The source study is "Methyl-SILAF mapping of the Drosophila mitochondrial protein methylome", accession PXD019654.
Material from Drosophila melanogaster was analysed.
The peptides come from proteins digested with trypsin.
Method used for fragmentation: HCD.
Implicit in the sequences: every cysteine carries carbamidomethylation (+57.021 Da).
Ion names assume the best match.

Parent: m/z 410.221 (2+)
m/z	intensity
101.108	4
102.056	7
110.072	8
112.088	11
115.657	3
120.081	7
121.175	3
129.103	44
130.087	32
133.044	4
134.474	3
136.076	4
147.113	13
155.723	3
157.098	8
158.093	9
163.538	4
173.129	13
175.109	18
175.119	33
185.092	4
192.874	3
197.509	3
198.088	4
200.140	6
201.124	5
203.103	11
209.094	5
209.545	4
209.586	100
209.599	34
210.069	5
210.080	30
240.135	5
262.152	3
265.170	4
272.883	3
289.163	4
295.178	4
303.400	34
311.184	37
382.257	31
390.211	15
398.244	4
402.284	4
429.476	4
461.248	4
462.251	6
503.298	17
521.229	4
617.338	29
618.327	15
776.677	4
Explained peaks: [(175.119, "y1 +R"), (289.163, "y2 +N"), (390.211, "y3 +T"), (503.298, "y4 +I"), (617.338, "y5 +N"), (203.103, "b2 +TT"), (158.093, "y1-NH3"), (185.092, "b2-H2O"), (175.109, "a2"), (112.088, "immonium R-NH3")]
Proposed sequence: TTNITNR
P(correct): 99%
Matched intensity: 22%
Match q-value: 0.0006
Observed mass: 818.427 Da
Residues whose order the peaks leave open: none